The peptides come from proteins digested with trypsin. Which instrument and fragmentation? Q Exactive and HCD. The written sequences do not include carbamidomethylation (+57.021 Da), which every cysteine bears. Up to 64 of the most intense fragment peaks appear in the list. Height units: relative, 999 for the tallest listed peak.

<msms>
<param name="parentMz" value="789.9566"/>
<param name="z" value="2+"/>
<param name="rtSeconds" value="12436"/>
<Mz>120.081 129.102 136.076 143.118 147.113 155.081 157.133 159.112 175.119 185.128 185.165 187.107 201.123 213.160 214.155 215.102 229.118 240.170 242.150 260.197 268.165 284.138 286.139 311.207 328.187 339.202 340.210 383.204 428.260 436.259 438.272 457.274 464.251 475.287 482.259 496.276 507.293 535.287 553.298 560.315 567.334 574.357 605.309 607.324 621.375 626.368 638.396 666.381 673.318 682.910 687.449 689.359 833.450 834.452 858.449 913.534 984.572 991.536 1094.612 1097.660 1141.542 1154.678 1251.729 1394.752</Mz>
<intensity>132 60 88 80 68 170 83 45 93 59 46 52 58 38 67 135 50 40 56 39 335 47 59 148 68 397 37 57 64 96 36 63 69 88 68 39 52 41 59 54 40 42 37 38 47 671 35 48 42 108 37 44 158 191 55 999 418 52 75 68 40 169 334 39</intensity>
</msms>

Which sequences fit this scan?
VDLPGLAPELVNTLK (confidence 0.99)

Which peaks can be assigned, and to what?
y1 (147.113), y2 (260.197), y4 (475.287), y5 (574.357), y8 (913.534), y8²⁺ (457.274), y9 (984.572), y10 (1097.660), y11 (1154.678), y12 (1251.729), y12²⁺ (626.368), y13²⁺ (682.910), b2 (215.102), b3 (328.187), b5 (482.259), b7 (666.381), y1-H2O (129.102), b5-H2O (464.251), a2 (187.107), int(PG) (155.081), int(LA-CO) (157.133), int(LA) (185.128), int(LV-CO) (185.165), int(DL-CO) (201.123), int(LV) (213.160), int(DL) (229.118), int(GLA) (242.150), int(LPG) (268.165), int(PGLA) (339.202), int(PELVN) (553.298)

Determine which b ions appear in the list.
b2, b3, b5 and b7.

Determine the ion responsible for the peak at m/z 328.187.
The m/z 328.187 peak is b3, meaning the first 3 residues (VDL), charge 1+.